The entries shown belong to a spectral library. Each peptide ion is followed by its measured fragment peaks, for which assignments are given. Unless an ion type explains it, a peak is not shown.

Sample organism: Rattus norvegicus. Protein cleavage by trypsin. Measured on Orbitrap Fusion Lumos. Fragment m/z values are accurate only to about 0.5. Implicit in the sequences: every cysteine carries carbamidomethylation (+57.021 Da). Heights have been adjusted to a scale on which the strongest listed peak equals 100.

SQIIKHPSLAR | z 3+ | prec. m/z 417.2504
175.2 / 6 <y_1>
216.2 / 25 <b_2>
272.3 / 62 <y_5²⁺>
329.2 / 10 <b_3>
340.9 / 16 <y_6²⁺>
354.5 / 9 <b_6²⁺>
359.3 / 8 <y_3>
393.8 / 10 <b_7-H2O²⁺>
405.2 / 33 <y_7²⁺>
411.4 / 41 <parent-H2O³⁺>
446.3 / 11 <y_4>
461.4 / 31 <y_8²⁺>
518.1 / 100 <y_9²⁺>
543.4 / 18 <y_5>
544.6 / 8 <y_5 13C>
680.5 / 9 <y_6>
689.4 / 20 <b_6-H2O>
690.5 / 8 <b_6-H2O 13C>
ID confidence: 99%